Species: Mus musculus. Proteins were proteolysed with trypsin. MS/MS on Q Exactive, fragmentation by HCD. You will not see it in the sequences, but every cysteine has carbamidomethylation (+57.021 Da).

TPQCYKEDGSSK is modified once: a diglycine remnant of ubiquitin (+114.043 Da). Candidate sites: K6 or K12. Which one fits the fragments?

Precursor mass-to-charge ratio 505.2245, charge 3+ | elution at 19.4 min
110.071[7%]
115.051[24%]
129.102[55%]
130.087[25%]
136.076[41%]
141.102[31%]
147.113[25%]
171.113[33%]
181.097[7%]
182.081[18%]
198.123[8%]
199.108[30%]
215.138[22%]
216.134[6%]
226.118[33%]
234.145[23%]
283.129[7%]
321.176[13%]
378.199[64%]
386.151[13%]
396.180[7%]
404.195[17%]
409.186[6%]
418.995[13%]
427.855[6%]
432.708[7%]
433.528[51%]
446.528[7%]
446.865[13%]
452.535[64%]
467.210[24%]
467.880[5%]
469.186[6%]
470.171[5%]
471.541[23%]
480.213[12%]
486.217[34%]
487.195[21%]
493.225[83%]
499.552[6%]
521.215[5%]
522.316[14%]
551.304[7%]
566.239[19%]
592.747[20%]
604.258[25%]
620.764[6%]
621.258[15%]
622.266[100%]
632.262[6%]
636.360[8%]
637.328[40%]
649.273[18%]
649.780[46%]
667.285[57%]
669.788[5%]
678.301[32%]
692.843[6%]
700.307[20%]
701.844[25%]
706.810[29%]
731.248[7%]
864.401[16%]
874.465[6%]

The assignment to K6 agrees with y4 at 378.199, y5 at 493.225 and y6 at 622.266, while the assignment to K12 does not. The site of modification is K6; the peptide is TPQCYK(+114.04)EDGSSK.

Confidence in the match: very high, 99%
Peak identities: 129.102 -> y1-H2O, 130.087 -> y1-NH3, 136.076 -> imm Y, 147.113 -> y1, 171.113 -> a2, 181.097 -> b2-H2O, 198.123 -> internal PQ-CO, 199.108 -> b2, 216.134 -> y2-H2O, 226.118 -> internal PQ, 234.145 -> y2, 321.176 -> y3, 378.199 -> y4, 386.151 -> internal PQC, 432.708 -> y7^2, 469.186 -> b4-H2O, 470.171 -> b4-NH3, 471.541 -> y11^3, 487.195 -> b4, 493.225 -> y5, 499.552 -> precursor-NH3^3, 566.239 -> internal CYK(+114.04), 604.258 -> y6-H2O, 622.266 -> y6, 649.273 -> y10-H2O^2, 649.780 -> y10-NH3^2, 706.810 -> y11^2, 864.401 -> y7